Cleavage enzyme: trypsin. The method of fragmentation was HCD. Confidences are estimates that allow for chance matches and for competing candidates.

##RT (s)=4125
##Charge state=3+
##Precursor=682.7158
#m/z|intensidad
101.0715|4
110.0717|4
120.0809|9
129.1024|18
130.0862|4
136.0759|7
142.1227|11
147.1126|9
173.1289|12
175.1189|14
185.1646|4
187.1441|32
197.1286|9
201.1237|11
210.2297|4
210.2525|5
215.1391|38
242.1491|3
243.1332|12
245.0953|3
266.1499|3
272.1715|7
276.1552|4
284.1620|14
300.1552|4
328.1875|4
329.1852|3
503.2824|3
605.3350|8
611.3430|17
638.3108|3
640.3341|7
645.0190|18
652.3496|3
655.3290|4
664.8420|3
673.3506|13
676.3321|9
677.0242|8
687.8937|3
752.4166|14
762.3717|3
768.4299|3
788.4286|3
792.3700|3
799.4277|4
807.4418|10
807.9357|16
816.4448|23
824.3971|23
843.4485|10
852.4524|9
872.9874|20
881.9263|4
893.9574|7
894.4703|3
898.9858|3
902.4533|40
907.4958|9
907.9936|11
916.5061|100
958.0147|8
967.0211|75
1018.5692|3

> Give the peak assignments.
* 147.1126 = y1 +K
* 276.1552 = y2 +E
* 503.2824 = y4 +NL
* 640.3341 = y5 +H
* 768.4299 = y6 +K
* 1018.5692 = y8 +HL
* 687.8937 = y11(2+) +EVK
* 752.4166 = y12(2+) +E
* 816.4448 = y13(2+) +Q
* 872.9874 = y14(2+) +L
* 916.5061 = y15(2+) +S
* 967.0211 = y16(2+) +T
* 645.0190 = y16(3+)
* 215.1391 = b2 +IT
* 129.1024 = y1-18
* 130.0862 = y1-17
* 807.4418 = y13-18(2+)
* 807.9357 = y13-17(2+)
* 907.4958 = y15-18(2+)
* 907.9936 = y15-17(2+)
* 958.0147 = y16-18(2+)
* 197.1286 = b2-18
* 284.1620 = b3-18
* 655.3290 = b6-17
* 187.1441 = a2
* 173.1289 = int SL-28
* 201.1237 = int SL
* 242.1491 = int LQ
* 243.1332 = int LE
* 101.0715 = immonium Q
* 110.0717 = immonium H

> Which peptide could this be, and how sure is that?
ITSLQEEVKHLKHNLEK
Chance of being right: 0.99
Runners-up: none found